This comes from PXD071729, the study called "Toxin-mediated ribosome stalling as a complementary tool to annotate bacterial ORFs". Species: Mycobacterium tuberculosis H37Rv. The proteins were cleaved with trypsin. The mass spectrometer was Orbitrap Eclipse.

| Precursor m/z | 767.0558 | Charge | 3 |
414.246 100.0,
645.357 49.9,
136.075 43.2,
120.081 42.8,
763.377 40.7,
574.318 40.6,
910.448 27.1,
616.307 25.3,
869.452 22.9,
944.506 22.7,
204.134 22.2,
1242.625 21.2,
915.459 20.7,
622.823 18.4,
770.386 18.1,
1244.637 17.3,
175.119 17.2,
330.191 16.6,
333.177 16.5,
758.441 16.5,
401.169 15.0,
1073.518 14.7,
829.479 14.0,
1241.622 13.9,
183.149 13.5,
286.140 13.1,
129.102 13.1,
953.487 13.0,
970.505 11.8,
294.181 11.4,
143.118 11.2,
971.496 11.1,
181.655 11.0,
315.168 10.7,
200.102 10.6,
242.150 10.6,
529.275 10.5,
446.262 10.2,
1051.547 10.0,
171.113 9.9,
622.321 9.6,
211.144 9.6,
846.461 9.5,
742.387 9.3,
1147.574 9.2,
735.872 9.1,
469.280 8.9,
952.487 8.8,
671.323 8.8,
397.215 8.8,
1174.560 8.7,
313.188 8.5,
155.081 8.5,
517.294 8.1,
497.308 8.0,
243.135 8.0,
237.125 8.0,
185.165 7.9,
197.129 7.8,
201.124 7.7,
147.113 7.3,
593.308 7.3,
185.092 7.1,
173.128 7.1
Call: AGAVGLVM[Oxidation]AEPLTYFFSDPAAR
Reliability: firm, 99%
Also possible: n/a
Monoisotopic mass: 2298.1355 Da | Backbone bonds with an ion: 11 of 21 | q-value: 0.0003 | Protein match: HTH-type transcriptional regulator Rv3575c (Rv3575c, P96857) | Position in protein: 67-88 | Residues whose order the peaks leave open: A1-A3, V4-L6, V7-E10, P11-L12, P19-A21
Explained peaks: y4 at 414.246; Imm-Y at 136.075; Imm-F at 120.081; y7 at 763.377; y8 at 910.448; y6 at 616.307; b10 at 915.459; y1 at 175.119; y9 at 1073.518; b3 at 200.102; y5 at 529.275; b6 at 469.280; y4-NH3 at 397.215; y10 at 1174.560